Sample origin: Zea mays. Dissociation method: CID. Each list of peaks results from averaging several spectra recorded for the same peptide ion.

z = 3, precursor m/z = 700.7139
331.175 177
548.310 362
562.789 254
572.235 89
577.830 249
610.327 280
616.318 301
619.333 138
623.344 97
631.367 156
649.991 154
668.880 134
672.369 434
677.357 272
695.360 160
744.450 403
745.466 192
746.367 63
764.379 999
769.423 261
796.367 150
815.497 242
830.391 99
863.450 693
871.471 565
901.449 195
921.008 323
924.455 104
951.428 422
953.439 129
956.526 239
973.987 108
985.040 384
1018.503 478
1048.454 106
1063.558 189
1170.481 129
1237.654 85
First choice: MGAVTRPPNLSIVSEYLPR
Assignment confidence: 99%
Peak labels:
* 548.310 = y4
* 562.789 = b11++
* 610.327 = b12-H2O++
* 616.318 = b6
* 619.333 = b12++
* 668.880 = b13++
* 677.357 = y5
* 695.360 = b7-H2O
* 746.367 = y6-H2O
* 764.379 = y6
* 863.450 = y7
* 871.471 = y15++
* 921.008 = y16++
* 924.455 = b9
* 956.526 = y17++
* 985.040 = y18++
* 1063.558 = y9
* 1237.654 = b12